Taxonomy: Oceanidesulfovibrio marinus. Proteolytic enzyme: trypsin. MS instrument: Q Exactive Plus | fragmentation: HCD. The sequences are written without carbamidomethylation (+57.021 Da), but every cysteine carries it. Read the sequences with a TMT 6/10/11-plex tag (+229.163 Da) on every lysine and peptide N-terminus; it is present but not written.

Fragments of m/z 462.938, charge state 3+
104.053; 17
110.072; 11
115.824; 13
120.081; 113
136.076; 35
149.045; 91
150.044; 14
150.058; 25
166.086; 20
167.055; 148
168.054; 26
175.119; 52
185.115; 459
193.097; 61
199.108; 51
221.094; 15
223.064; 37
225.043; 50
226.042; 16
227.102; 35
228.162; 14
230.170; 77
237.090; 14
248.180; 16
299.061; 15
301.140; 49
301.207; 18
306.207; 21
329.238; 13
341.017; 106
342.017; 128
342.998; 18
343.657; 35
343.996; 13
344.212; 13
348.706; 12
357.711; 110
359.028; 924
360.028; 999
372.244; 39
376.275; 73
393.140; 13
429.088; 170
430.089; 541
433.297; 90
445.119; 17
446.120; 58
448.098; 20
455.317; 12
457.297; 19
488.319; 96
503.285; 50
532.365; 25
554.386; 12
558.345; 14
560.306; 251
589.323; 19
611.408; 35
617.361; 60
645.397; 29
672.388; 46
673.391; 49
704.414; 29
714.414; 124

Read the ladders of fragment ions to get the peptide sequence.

The precursor ion (m/z 462.938, charge 3+) has a neutral mass of 1385.792 Da.

y series, C-terminal residue first, counted from water plus a proton (19.018):
y1 175.119: +156.101 = R
y? 488.319: +313.200 = a stretch of undetermined residues
y? 617.361: +129.042 = E
y? 714.414: +97.053 = P
Taking the last y ion from MH+ leaves 672.39 = a stretch of undetermined residues

Beginning at a proton (1.007), read the b ions from the N-terminus:
b1 301.207: +300.200 = A with the terminal +229.16
b2 372.244: +71.037 = A
b3 503.285: +131.041 = M
b4 560.306: +57.021 = G
b5 673.391: +113.085 = L/I

From these steps alone: AAMGLPE[313.200]R. I and L are not distinguished.

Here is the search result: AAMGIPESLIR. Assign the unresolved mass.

Gap 313.200 -> SLI (313.200)
Peptide mass: 1385.790 Da (calculated).

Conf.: 0.99
Ion assignments: 104.053 imm(M) | 175.119 y(1) | 230.170 cleaved tag | 301.207 b(1) | 348.706 y(6)-H2O^2 | 357.711 y(6)^2 | 372.244 b(2) | 488.319 y(4) | 503.285 b(3) | 560.306 b(4) | 617.361 y(5) | 645.397 a(5) | 673.391 b(5) | 714.414 y(6)